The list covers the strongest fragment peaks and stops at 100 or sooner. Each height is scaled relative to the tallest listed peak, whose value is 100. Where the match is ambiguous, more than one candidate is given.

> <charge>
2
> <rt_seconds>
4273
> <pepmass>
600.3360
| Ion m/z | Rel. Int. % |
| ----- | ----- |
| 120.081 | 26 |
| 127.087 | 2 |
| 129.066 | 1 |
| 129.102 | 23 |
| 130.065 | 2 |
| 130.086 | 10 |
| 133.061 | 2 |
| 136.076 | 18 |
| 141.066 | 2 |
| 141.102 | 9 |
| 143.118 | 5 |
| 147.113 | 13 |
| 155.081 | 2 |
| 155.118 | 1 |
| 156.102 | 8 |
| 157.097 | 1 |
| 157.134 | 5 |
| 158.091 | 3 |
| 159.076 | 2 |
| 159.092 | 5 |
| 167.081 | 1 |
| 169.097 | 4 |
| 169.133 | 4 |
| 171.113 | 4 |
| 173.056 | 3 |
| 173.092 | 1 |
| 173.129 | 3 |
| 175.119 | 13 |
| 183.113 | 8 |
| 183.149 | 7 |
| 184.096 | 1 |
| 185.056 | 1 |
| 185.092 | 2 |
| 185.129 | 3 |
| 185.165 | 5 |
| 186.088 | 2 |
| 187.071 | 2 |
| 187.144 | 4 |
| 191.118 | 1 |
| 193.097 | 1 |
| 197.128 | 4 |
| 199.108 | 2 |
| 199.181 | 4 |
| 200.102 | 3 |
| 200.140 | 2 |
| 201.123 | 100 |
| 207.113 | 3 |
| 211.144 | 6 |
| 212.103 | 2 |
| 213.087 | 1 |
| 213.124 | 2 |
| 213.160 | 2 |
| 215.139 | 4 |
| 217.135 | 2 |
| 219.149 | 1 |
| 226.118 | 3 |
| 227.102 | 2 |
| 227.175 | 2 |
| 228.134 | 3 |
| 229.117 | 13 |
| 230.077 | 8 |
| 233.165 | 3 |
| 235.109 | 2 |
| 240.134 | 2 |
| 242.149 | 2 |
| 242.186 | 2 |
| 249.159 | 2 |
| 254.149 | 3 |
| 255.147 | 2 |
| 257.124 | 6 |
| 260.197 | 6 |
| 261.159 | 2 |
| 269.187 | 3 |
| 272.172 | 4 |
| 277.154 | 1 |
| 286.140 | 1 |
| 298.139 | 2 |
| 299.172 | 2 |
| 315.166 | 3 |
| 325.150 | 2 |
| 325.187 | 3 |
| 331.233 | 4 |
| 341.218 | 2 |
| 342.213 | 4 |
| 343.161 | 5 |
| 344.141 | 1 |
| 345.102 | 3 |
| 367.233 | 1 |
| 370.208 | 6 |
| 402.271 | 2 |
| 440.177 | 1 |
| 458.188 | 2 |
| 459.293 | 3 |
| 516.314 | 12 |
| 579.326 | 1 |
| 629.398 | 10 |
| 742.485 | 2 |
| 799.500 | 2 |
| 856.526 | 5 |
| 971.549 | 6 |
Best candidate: DIDGGLIGGAALK (0.99)
PTMs: none
Chemical formula: C52H90N14O18
Error: +1.4 ppm
Intensity explained: 49%
Fragment matches:
129.102  y1-H2O
130.086  y1-NH3
147.113  y1
186.088  internal-GGA
200.102  internal-GAA
201.123  a2
228.134  internal-GGL
229.117  b2
230.077  internal-DGG
242.186  y2-H2O
257.124  internal-GGAA
260.197  y2
286.140  internal-IDG
299.172  internal-IGGA
331.233  y3
341.218  internal-GGLI
343.161  internal-IDGG
344.141  b3
402.271  y4
440.177  b5-H2O
458.188  b5
459.293  y5
516.314  y6
629.398  y7
742.485  y8
799.500  y9
856.526  y10
971.549  y11

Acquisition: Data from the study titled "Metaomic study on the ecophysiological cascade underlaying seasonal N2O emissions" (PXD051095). Recorded for this sample: organism: wastewater treatment plant microbial community; extract: total protein, tryptic peptides. Digestion protease: trypsin. Acquisition: HCD on Q Exactive Plus.